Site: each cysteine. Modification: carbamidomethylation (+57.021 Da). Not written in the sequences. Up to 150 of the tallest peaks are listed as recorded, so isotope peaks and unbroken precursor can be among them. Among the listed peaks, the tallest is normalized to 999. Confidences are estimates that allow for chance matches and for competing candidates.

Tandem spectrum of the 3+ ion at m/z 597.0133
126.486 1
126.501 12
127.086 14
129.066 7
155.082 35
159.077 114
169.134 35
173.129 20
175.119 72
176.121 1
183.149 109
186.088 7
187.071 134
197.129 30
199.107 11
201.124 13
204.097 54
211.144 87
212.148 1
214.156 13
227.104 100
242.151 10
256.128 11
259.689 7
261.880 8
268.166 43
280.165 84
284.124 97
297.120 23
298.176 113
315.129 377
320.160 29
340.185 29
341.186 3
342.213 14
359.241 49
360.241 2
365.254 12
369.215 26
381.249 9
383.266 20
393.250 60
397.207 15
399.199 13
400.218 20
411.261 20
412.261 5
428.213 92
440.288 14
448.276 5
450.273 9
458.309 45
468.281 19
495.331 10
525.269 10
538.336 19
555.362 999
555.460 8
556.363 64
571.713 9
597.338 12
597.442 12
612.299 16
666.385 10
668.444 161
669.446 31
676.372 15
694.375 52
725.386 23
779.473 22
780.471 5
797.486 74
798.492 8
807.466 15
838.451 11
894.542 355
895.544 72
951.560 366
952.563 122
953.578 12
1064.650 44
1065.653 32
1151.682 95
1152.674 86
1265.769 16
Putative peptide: DAQIPLSIGPEIPVALR, 99%
Chemical formula: C81H137N21O24; Calculated mass: 1788.0145 Da; Precursor error: +2.0 ppm; Explained intensity: 88%; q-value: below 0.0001; Precursor neutral mass: 1788.018 Da; Residues whose order the peaks leave open: D1-A2, A15-L16
Assigned peaks:
127.09: internal GP-CO
155.08: internal GP
159.08: a2
169.13: internal PV-CO
173.13: internal LS-CO
175.12: y1
176.12: y1 isotope
183.15: internal IP-CO
187.07: b2
197.13: internal PV
199.11: internal PE-CO
201.12: internal LS
211.14: internal IP
212.15: internal IP isotope
214.16: internal QI-CO
227.10: internal PE
242.15: internal QI
268.17: internal IGP
280.17: internal PLS-H2O
284.12: internal GPE
297.12: b3-H2O
298.18: internal PLS
315.13: b3
340.19: internal PEI
341.19: internal PEI isotope
342.21: y3-NH3
359.24: y3
360.24: y3 isotope
381.25: internal IPVA
397.21: internal IGPE
400.22: a4
411.26: internal IPLS
412.26: internal IPLS isotope
428.21: b4
458.31: y4
468.28: internal PLSIG
525.27: b5
538.34: y5-NH3
555.36: y5
556.36: y5 isotope
668.44: y6
669.45: y6 isotope
725.39: b7
779.47: y7-H2O
780.47: y7-H2O isotope
797.49: y7
798.49: y7 isotope
894.54: y8
895.54: y8 isotope
951.56: y9
952.56: y9 isotope
1064.65: y10
1065.65: y10 isotope
1151.68: y11

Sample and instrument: Derived from Sordaria macrospora. Experimental condition: strain: R19027 (wild type); genotype: wild type; genome: PRJNA391581; material: mycelium; time: 7 days; medium: BMM liquid medium; method: trypsin digestion, pH 8. The proteins had been digested by trypsin.